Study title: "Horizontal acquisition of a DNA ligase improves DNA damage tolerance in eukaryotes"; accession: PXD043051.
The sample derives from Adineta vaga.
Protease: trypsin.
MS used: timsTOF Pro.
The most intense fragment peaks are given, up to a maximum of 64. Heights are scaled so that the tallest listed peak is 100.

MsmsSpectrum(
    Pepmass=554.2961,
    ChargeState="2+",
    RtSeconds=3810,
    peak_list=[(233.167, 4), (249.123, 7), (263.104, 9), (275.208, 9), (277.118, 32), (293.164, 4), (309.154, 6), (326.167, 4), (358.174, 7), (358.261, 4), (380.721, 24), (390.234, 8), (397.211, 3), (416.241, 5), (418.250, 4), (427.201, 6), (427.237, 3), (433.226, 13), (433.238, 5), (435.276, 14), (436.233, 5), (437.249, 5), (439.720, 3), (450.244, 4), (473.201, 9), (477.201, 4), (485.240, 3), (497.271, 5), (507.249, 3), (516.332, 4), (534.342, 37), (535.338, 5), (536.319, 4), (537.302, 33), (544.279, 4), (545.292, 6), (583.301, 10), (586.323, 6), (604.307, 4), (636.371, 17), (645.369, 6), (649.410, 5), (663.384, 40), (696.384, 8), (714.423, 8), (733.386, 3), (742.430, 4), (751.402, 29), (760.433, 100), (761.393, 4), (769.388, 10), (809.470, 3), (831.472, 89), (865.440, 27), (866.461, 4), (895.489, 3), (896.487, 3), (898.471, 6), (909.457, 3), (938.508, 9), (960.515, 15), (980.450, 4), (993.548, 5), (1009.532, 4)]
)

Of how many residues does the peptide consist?
It contains 9 residues.

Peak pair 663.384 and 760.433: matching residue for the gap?
gap=97.049; residue=proline (P); residue mass=97.053

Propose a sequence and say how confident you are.
FEAPEVLFR (99%)

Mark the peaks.
| m/z | ion |
|---|---|
| 249.123 | a2 |
| 277.118 | b2 |
| 380.721 | y6^2+ |
| 397.211 | int APEV |
| 416.241 | y7^2+ |
| 418.250 | y3-NH3 |
| 427.201 | b4-H2O |
| 435.276 | y3 |
| 516.332 | y4-H2O |
| 534.342 | y4 |
| 545.292 | precursor-H2O^2+ |
| 586.323 | int PEVLF |
| 645.369 | y5-H2O |
| 663.384 | y5 |
| 742.430 | y6-H2O |
| 760.433 | y6 |
| 831.472 | y7 |
| 960.515 | y8 |

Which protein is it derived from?
Actin-related protein 2 (EDS130_LOCUS3919, A0A813RLS7, Adineta ricciae), residues 259 to 267; it is shared, with other genes numbering 7.

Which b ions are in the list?
b2.

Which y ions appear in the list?
y3, y4, y5, y6, y7 and y8.

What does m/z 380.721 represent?
m/z 380.721 corresponds to y6^2+, i.e. the last 6 residues (PEVLFR), charge 2+.